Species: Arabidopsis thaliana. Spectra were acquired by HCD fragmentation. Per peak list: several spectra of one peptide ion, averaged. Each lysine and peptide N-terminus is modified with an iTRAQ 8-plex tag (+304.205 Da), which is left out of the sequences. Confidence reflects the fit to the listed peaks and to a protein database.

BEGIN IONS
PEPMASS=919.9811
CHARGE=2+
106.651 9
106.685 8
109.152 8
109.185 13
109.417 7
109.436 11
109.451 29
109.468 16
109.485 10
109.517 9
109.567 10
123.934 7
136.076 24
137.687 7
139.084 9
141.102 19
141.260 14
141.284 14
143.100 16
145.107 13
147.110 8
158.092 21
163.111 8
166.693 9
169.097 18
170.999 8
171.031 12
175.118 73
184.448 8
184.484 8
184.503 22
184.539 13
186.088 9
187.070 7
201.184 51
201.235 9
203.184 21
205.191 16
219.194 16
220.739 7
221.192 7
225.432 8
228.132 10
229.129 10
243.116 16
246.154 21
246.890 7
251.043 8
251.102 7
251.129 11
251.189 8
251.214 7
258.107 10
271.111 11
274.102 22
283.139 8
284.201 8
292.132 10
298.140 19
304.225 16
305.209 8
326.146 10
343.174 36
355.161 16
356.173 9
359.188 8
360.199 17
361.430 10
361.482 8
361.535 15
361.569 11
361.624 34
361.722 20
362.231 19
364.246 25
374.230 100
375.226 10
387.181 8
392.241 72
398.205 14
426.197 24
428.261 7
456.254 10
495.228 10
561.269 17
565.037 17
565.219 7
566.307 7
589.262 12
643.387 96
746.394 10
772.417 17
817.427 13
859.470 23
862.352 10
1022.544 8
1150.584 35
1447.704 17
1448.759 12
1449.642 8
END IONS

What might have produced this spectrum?
SPAEGAYSEGLLNAR 99%

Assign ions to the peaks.
136.08: immonium Y
158.09: y1-17
175.12: y1
229.13: y2-17
246.15: y2
258.11: int. AEG
274.10: int. SEG
292.13: int. GAY
298.14: int. PAE
305.21: tag ion
343.17: y3-17
355.16: int. PAEG
360.20: y3
364.25: a1
387.18: int. SEGL
392.24: b1
426.20: int. PAEGA
456.25: y4-17
589.26: int. PAEGAY
643.39: y6
746.39: b5
772.42: y7
817.43: b6
859.47: y8
1022.54: y9
1150.58: y11
1447.70: y14

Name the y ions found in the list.
y1, y2, y3, y6, y7, y8, y9, y11 and y14.

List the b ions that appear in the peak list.
b1, b5 and b6.